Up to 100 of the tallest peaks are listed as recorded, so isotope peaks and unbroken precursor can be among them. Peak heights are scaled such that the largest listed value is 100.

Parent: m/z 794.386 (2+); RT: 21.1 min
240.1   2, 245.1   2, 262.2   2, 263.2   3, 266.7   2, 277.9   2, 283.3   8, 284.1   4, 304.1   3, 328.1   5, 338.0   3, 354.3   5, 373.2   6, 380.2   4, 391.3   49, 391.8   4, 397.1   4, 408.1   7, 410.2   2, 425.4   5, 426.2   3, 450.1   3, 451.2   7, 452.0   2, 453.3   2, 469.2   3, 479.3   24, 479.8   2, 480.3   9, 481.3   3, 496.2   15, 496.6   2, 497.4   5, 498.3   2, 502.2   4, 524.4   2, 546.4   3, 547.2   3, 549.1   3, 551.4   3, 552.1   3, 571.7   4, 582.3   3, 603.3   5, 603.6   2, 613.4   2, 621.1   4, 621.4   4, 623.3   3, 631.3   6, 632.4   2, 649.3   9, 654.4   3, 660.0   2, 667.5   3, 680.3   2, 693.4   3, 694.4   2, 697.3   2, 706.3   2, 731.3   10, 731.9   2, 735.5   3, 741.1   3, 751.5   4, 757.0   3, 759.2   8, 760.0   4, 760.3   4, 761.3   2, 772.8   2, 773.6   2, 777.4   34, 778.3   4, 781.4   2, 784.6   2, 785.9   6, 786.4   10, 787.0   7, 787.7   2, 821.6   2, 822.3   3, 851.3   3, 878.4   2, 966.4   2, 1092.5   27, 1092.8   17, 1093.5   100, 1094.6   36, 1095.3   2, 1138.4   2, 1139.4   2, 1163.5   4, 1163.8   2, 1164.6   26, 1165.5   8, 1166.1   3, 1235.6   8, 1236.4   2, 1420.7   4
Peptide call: APANAAPSSQAATSTSR 99%
Mods: none
Molecular formula: C63H106N22O26
Matched intensity: 17%
Source protein: Leishmanolysin-like peptidase (AB1Y20_003895, A0AB34J7K5)
Neutral mass: 1586.757 Da
Order taken from the database: A1-A3, P7-S8, T13-T15, S16-R17
Assigned peaks: 240.1 b3, 262.2 y2, 354.3 b4, 408.1 b5-NH3, 425.4 b5, 479.3 b6-NH3, 496.2 b6, 551.4 y5, 680.3 b8, 693.4 y7, 786.4 precursor-NH3²⁺, 821.6 y8, 966.4 b11, 1092.5 y11

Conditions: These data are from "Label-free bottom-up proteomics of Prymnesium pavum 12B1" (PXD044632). Sample from Prymnesium parvum. The sample: strain: 12B1; material: lyophilized cell pellet; extract: tryptic peptides (urea/SDS lysate). Digestion protease: trypsin. Acquired on Orbitrap Fusion with CID. MS2 resolution: low (0.5 m/z tolerance).